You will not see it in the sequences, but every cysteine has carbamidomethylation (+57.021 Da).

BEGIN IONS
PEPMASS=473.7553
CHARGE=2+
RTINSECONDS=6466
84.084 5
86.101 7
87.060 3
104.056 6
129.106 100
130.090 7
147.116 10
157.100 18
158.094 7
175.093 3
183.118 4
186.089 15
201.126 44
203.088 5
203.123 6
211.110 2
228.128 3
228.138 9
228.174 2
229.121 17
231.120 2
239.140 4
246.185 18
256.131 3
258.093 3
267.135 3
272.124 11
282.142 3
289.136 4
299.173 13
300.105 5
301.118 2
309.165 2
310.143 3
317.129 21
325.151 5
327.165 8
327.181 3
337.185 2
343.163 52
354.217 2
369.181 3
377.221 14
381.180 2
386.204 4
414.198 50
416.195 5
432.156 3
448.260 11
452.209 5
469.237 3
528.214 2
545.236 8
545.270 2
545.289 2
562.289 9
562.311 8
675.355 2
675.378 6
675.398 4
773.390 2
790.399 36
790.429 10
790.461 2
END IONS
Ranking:
1. GVDINAMVK (confident)
Mods: none
Molecular formula: C40H71N11O13S
Monoisotopic mass: 945.4954 Da
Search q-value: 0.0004
Residues the ladder does not order: G1-V2, V8-K9
Ions assigned:
y2 +VK	246.185
y3 +M	377.221
y4 +A	448.260
y5 +N	562.311
y6 +I	675.378
y7 +D	790.399
b2 +GV	157.100
b3 +D	272.124
y5-NH3	545.270
y7-NH3	773.390

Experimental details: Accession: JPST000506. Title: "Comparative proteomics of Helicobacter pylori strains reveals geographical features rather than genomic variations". Experimental condition: organism: Helicobacter pylori. The enzyme used for digestion was trypsin.